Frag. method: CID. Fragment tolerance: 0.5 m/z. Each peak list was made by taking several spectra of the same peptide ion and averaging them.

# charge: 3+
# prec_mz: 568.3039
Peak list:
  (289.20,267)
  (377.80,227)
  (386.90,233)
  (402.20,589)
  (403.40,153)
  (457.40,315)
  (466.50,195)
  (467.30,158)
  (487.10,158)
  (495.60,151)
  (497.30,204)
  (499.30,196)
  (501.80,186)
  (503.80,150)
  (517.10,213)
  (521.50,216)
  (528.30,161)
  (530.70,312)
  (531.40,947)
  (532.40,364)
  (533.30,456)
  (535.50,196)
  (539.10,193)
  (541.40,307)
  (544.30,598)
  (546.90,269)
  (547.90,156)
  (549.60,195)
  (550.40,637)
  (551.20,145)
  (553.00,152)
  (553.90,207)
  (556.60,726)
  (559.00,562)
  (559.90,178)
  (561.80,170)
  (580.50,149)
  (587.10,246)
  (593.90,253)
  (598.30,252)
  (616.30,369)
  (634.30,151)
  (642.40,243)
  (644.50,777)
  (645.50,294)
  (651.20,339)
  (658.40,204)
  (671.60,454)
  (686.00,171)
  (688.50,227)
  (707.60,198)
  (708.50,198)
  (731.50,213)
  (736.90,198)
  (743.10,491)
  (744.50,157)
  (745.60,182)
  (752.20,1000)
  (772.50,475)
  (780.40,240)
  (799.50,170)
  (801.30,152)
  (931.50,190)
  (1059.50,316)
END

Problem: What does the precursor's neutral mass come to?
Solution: First m/z − 1.00728, then × 3: 1701.890 Da.

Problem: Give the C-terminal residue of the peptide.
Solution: R, that is, arginine.

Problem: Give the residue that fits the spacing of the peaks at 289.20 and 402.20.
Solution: Taking the difference yields 113.00, in agreement with leucine or isoleucine (L/I), residue mass 113.08.

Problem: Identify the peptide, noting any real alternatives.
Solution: SLQSTVDSLQLELNR
Reliability: 99%

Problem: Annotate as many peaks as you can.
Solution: {"y(2)": 289.20, "y(3)": 402.20, "y(4)": 531.40, "y(6)": 772.50, "y(6)^2": 386.90, "y(8)^2": 487.10, "y(9)^2": 544.30, "y(10)^2": 593.90, "y(13)^2": 752.20, "b(5)": 517.10, "b(6)": 616.30, "b(7)": 731.50, "b(9)": 931.50, "b(9)^2": 466.50, "b(10)": 1059.50, "b(10)^2": 530.70, "b(11)^2": 587.10, "b(12)^2": 651.20, "b(5)-H2O": 499.30, "b(6)-H2O": 598.30, "b(9)-H2O^2": 457.40, "b(10)-H2O^2": 521.50, "y(5) or y(11)^2": 644.50, "y(3) iso1": 403.40, "y(4) iso1": 532.40}

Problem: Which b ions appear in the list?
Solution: b5, b6, b7, b9, b10, b11 and b12.